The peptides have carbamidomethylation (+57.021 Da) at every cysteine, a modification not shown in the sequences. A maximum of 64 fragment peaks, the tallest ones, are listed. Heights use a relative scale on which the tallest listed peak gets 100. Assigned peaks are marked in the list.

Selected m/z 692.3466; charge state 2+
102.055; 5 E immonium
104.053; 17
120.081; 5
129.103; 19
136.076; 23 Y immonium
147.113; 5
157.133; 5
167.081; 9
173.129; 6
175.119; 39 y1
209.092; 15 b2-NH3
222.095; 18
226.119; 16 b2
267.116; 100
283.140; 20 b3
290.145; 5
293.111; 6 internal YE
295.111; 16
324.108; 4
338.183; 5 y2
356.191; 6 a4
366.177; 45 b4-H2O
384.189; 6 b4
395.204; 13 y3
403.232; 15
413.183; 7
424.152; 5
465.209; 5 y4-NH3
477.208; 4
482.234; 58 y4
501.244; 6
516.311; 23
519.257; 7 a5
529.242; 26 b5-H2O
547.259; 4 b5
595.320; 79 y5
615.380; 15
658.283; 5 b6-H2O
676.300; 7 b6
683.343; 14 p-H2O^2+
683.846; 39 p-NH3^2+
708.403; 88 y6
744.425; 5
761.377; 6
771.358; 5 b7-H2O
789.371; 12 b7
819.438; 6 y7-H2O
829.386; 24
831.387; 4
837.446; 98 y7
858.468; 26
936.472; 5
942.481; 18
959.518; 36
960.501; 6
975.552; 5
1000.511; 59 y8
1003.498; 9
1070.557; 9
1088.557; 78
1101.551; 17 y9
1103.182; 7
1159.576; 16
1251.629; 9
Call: KN(-17.03)GTYEIISGYR (confidence 0.65)
Measured neutral mass: 1382.679 Da

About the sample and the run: The sample originates from Drosophila melanogaster. The sample: strain: w1118; material: sperm from seminal vesicles; time: 7 days old; medium: cornmeal medium. Proteins were subjected to digestion with trypsin. MS instrument: Q Exactive.